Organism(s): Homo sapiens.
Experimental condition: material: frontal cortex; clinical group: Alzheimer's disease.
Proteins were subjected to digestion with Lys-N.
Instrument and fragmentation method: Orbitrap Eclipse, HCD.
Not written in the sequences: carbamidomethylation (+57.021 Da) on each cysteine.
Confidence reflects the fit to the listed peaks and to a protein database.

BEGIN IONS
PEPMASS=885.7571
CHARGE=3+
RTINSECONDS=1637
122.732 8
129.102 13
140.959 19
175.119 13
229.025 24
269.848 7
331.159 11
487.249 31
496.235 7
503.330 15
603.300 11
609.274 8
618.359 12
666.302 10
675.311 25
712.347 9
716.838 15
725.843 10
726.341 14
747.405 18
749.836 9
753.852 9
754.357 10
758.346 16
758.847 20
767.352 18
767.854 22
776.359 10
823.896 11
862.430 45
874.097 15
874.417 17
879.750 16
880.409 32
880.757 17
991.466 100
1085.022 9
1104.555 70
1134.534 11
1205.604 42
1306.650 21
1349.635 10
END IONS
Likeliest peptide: KSDGVKESSESTNTTIEDEDTKVR [99%]
Modifications: none | Matched intensity: 71% | Cleavages seen: 12 of 23 | From protein: Calcium/calmodulin-dependent protein kinase type II subunit alpha (CAMK2A, Q9UQM7) | Species: Homo sapiens | Residues the ladder does not order: K1-D3, G4-V5, K6-S11, T12-N13, T21-V23
Fragment assignments: y1 at 175.119, y4 at 503.330, y5 at 618.359, y6 at 747.405, y7 at 862.430, y8 at 991.466, y8^2 at 496.235, y9 at 1104.555, y10 at 1205.604, y10^2 at 603.300, y11 at 1306.650, y19^2 at 1085.022, b3 at 331.159, b5 at 487.249, b11 at 1134.534, b13 at 1349.635, b13^2 at 675.311, b14^2 at 725.843, b15^2 at 776.359, b13-H2O^2 at 666.302, b14-H2O^2 at 716.838, b15-H2O^2 at 767.352, b15-NH3^2 at 767.854, b16-H2O^2 at 823.896, precursor-H2O^3 at 879.750, b14^2 isotope at 726.341